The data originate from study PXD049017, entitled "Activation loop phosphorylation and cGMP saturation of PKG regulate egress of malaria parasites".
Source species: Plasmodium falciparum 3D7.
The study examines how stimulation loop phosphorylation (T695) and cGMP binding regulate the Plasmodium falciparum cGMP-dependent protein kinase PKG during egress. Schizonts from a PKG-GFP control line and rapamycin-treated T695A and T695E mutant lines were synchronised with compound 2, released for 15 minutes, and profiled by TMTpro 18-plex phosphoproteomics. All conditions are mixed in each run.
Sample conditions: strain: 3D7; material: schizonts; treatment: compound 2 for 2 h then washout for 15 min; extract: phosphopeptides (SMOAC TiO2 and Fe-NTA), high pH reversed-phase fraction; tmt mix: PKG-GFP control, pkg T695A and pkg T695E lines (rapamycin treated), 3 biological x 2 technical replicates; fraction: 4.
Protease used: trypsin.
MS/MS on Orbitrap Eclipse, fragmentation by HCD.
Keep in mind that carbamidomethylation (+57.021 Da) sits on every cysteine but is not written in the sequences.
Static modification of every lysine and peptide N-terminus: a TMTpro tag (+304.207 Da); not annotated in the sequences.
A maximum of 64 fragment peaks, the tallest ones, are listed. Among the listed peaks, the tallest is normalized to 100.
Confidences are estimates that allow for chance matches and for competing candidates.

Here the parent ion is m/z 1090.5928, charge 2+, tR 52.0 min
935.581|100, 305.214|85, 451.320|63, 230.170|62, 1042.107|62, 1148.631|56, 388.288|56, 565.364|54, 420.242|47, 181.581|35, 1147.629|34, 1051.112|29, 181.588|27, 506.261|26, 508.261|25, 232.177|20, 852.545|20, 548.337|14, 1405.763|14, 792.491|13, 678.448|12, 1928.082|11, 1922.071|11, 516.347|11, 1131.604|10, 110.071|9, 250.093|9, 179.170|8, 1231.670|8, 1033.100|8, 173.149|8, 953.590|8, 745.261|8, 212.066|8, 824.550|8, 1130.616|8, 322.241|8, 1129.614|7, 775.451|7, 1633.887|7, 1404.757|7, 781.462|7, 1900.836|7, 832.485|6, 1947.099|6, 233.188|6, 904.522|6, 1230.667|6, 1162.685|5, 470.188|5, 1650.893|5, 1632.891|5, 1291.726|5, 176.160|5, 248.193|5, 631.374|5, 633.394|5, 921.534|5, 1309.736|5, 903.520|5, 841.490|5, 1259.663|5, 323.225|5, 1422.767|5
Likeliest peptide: DKT[Phospho]PEENINK, probability 99%
Modified residues: phosphorylation on T3
Chemical formula: C73[13C]21H158N17[15N]6O32P
Calculated monoisotopic mass: 2179.1708 Da
Share of listed intensity explained: 44%
Backbone bonds with an ion: 9 of 9
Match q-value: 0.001
Species: Plasmodium falciparum
Precursor neutral mass: 2179.171 Da
Assigned peaks: 305.214 is tag ion, 420.242 is b1, 451.320 is y1, 470.188 is PEEN internal, 548.337 is y2-NH3, 565.364 is y2, 678.448 is y3, 792.491 is y4, 824.550 is a2, 852.545 is b2, 903.520 is y5-H2O, 921.534 is y5, 935.581 is b3-H3PO4, 1129.614 is y7-H2O, 1130.616 is b4, 1147.629 is y7, 1230.667 is y8-H3PO4, 1231.670 is y8-H3PO4 M+1, 1259.663 is b5, 1404.757 is b7-H3PO4